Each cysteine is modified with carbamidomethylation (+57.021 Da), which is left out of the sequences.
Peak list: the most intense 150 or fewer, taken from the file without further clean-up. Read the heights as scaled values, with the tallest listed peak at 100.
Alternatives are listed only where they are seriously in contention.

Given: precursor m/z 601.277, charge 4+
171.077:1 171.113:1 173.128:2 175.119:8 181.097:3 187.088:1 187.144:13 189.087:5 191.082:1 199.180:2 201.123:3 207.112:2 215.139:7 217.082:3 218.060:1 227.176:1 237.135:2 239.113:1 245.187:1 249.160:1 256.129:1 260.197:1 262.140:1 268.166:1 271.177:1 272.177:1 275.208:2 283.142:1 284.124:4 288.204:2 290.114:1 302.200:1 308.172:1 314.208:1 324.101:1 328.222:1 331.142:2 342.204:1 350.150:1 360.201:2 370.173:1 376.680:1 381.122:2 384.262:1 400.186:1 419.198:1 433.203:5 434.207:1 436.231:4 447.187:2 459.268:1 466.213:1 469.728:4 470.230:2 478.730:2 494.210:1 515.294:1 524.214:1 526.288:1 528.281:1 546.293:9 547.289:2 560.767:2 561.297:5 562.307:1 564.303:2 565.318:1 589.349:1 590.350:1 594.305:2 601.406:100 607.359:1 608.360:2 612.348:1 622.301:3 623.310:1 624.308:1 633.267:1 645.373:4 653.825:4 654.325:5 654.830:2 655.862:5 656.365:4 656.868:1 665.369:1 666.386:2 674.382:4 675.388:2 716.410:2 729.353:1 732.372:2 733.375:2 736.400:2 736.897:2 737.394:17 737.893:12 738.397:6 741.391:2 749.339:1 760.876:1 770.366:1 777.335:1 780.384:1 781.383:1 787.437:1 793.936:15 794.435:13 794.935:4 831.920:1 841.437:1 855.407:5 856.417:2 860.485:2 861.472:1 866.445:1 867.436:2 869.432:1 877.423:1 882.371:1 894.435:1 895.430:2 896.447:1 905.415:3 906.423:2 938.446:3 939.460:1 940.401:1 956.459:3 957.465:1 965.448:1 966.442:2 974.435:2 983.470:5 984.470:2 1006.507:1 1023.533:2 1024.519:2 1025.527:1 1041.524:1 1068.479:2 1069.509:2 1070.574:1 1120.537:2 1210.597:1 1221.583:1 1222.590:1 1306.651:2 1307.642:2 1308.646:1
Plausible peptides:
  SEEADHAAAWLTHQGSFQGGFR [very likely, 90%]
Mods: none
Formula: C105H148N32O34
Monoisotopic mass: 2401.0836 Da
Explained intensity: 11%
Cleavages seen: 10 of 21
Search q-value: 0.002
Measured neutral mass: 2401.079 Da
Order not shown by the fragments: S1-E2, E3-H6, W10-L11, G15-Q18, G19-F21
Assigned peaks: y1 +R 175.119, y4 +GGF 436.231, y8 855.407, y9 +Q 983.470, y10 +H 1120.537, y10++ 560.767, y11 +T 1221.583, y13++ +WL 760.876, y15++ +AA 831.920, y16++ +A 867.436, y20+++ 729.353, b2 +SE 217.082, b9 882.371, y4-NH3 419.198, y7-H2O 780.384, y9-H2O 965.448, y9-NH3 966.442, a2 189.087, y7-H2O iso1 781.383, y8 iso1 856.417, y9 iso1 984.470, y11 iso1 1222.590
Another precursor seems to contribute: KYCGLPGEYWLGNDK (3+, m/z 600.62): y2 262.140, y4 433.203, b5 622.301, y6 732.372, y7 895.430, b8 905.415, b9 1068.479

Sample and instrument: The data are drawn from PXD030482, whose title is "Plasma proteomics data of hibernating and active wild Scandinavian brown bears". Sample species: Ursus arctos arctos. EDTA plasma denatured with deoxycholate, reduced, alkylated, 50K MWCO filtration, permeate trypsin digested, StageTip desalted; nanoLC (C18, 60 min gradient) Q Exactive HF, data-dependent top-20 HCD, positive mode. Conditions of this sample: material: blood plasma (EDTA); extract: 50K MWCO filter permeate. Digestion was done with trypsin. MS instrument: Q Exactive HF | fragmentation: HCD.